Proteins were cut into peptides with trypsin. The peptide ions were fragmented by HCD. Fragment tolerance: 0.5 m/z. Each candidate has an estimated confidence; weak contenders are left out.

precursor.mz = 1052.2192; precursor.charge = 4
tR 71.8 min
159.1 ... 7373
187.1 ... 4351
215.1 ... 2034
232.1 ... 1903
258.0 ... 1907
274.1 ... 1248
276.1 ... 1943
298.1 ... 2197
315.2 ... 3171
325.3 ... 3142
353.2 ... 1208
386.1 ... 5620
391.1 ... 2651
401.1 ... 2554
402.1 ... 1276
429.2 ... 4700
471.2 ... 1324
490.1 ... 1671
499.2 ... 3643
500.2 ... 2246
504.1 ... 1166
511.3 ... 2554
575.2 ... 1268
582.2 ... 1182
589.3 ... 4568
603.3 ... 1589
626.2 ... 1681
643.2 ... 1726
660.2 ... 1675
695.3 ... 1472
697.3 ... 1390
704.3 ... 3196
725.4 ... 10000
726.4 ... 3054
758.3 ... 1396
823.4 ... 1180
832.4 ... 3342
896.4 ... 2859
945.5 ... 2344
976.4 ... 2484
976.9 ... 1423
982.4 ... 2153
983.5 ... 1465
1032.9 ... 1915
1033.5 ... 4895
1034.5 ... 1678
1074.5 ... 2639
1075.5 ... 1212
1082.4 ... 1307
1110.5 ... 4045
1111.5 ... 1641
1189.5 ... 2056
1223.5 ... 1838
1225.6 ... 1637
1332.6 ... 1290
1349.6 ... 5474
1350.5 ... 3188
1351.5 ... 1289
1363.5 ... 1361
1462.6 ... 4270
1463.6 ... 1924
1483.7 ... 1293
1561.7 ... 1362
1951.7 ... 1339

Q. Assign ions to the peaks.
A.
ion	m/z
y4	429.2
y5 +C(cam)	589.3
y6 +D	704.3
y7 +K	832.4
y8 +L	945.5
y9 +E	1074.5
y10 +D	1189.5
y11 +C(cam)	1349.6
y12 +I	1462.6
y13 +V	1561.7
y15++ +DD	896.4
y16 +C(cam)	1951.7
y16++	976.4
y18++ +VL	1082.4
b2 +DV	215.1
b3 +W	401.1
b5 +KP	626.2
b6 +V	725.4
b8 +PC(cam)	982.4
b9 +Q	1110.5
b10 +I	1223.5
y3-NH3	315.2
y11-NH3	1332.6
b4-H2O	511.3
b23-H2O++	1363.5
a2	187.1
a6	697.3
y17++ or y26+++	1032.9
immonium W	159.1
b6 isotope	726.4
b8 isotope	983.5
y9 isotope	1075.5
b9 isotope	1111.5
y11 isotope	1350.5
y12 isotope	1463.6

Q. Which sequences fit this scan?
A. DVWKPVPC(cam)QIC(cam)VC(cam)DNGNVLC(cam)DDVIC(cam)DELKDC(cam)PNAK
Confidence in the match: secure, 99%